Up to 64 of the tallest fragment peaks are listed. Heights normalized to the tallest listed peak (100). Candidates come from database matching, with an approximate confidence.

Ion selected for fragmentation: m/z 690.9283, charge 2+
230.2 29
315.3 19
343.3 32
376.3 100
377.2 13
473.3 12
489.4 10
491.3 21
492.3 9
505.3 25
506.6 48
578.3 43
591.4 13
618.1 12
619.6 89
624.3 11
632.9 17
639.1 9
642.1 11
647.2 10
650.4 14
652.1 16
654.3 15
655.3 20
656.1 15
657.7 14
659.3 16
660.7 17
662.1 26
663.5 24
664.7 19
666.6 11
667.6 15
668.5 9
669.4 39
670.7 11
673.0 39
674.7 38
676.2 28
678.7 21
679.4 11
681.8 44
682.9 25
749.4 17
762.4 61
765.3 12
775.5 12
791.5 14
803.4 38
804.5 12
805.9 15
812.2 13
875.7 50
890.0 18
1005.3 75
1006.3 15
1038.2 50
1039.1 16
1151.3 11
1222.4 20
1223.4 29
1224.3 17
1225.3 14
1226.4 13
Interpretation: (+229.16)-LYLALSDK(+229.16)
How sure: 0.99
Modified residues: a TMT 6/10/11-plex tag on the N-terminus and a TMT 6/10/11-plex tag on K8
Molecular formula: C59[13C]8H111N11[15N]2O17
Bond coverage: 6 of 7
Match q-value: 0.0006
Peaks accounted for: 315.3: a1; 343.3: b1; 376.3: y1; 377.2: y1 13C; 473.3: y2-H2O; 491.3: y2; 492.3: y2 13C; 506.6: b2; 578.3: y3; 591.4: a3; 619.6: b3; 681.8: precursor-H2O(2+); 762.4: y5; 803.4: b5; 804.5: b5 13C; 875.7: y6

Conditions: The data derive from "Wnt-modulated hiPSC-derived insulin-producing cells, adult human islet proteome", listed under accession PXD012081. Sample: Homo sapiens. Experimental condition: run type: fraction series; material: hiPSC-derived pancreatic endocrine cells and adult pancreatic islets (mixed in TMT pool); extract: basic pH reversed-phase peptide fraction. Protein digestion was performed with trypsin. Instrument used: Orbitrap Fusion. Fragmentation used: CID. The fragment scans are low resolution (about ±0.5 m/z).